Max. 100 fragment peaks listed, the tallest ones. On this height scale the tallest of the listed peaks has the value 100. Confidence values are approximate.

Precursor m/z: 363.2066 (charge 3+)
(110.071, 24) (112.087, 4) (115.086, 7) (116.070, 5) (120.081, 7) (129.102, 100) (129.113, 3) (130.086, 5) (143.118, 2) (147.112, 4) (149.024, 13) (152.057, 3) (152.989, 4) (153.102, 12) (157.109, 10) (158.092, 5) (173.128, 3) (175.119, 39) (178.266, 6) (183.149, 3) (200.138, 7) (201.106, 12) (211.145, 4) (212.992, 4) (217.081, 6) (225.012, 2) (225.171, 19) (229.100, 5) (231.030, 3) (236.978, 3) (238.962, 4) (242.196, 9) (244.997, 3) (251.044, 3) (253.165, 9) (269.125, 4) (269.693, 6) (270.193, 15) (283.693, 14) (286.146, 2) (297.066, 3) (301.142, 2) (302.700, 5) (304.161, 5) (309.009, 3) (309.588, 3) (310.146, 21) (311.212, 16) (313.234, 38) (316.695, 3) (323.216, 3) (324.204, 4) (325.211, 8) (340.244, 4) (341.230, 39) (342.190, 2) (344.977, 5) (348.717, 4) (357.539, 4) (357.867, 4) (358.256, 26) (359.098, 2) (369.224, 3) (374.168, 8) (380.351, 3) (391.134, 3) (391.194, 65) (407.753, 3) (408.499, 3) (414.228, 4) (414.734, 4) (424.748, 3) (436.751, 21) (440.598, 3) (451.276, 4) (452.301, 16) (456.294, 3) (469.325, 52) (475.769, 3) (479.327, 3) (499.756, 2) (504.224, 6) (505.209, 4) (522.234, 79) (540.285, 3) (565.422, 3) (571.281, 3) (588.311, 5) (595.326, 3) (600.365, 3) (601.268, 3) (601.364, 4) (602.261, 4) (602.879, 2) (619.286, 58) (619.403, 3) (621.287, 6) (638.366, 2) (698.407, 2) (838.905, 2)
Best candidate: RLAKPMSER (prob. 0.99)
Modified residues: none | Mass error: +1.1 ppm | Explained intensity: 54% | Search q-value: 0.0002 | Source protein: Kinesin-like protein KIF21B (KIF21B, O75037) | Residues: 824-832 | Species: Homo sapiens | Residues whose order the peaks leave open: R1-L2
Ions assigned: 522.234 = y4; 391.194 = y3; 619.286 = y5; 469.325 = b4; 341.230 = b3; 175.119 = y1; 313.234 = a3; 310.146 = y5(2+); 452.301 = b4-NH3; 270.193 = b2; 283.693 = b5(2+); 201.106 = int PM-CO; 157.109 = y1-H2O; 242.196 = a2; 253.165 = b2-NH3; 374.168 = y3-NH3; 200.138 = int AK; 217.081 = int SE; 504.224 = y4-H2O; 158.092 = y1-NH3; 304.161 = y2; 229.100 = int PM; 324.204 = b3-NH3; 505.209 = y4-NH3; 602.261 = y5-NH3; 112.087 = immonium R-NH3; 323.216 = b3-H2O; 129.113 = a1; 301.142 = y5-H2O(2+)

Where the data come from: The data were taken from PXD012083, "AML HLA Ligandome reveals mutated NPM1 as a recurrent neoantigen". Origin (species): Homo sapiens. Conditions of this sample: clinical group: acute myeloid leukemia; extract: HLA-bound peptides (immunoprecipitation). These are peptides measured without any protease digest. Fragmentation: HCD.